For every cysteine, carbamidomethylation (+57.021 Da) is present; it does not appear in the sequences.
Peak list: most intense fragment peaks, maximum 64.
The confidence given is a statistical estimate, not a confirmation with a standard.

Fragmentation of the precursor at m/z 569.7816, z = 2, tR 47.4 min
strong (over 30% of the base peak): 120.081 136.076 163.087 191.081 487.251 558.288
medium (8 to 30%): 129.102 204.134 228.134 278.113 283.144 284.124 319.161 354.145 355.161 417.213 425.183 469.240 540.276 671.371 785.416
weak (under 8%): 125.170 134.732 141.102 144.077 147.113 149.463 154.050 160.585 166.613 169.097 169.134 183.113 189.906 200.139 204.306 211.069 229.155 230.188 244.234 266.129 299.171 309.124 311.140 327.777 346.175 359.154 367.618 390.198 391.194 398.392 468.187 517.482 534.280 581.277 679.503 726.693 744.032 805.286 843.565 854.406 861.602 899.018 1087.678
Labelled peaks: 147.113 y1 +K | 204.134 y2 +G | 319.161 y3 +D | 390.198 y4 +A | 487.251 y5 +P | 558.288 y6 +A | 671.371 y7 +L | 785.416 y8 +N | 191.081 b1 +(carb)-F | 354.145 b2 +Y | 468.187 b3 +N | 581.277 b4 +L | 129.102 y1-H2O | 469.240 y5-H2O | 540.276 y6-H2O | 163.087 a1 | 141.102 internal AP-CO | 169.097 internal AP | 200.139 internal NL-CO | 228.134 internal NL | 278.113 internal YN | 284.124 internal PAD | 299.171 internal NLA | 355.161 internal APAD | 120.081 imm. F | 136.076 imm. Y
Interpretation: (carb)-FYNLAPADGK [secure, 99%]
Modified residues: carbamylation on the N-terminus; Elemental formula: C52H75N13O16; Error: +2.8 ppm; Intensity explained: 77%; Protein: EH domain-containing protein 2 (EHD2, Q9NZN4); Organism: Homo sapiens; Residues whose order the peaks leave open: none

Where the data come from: Taxon: Homo sapiens. Sample conditions: clinical group: histologically normal; time: adult; material: lung; extract: basic reversed-phase peptide fractionation; method: basic reversed-phase fractionation, LTQ Orbitrap Velos; fraction: 24. Frag. method: HCD.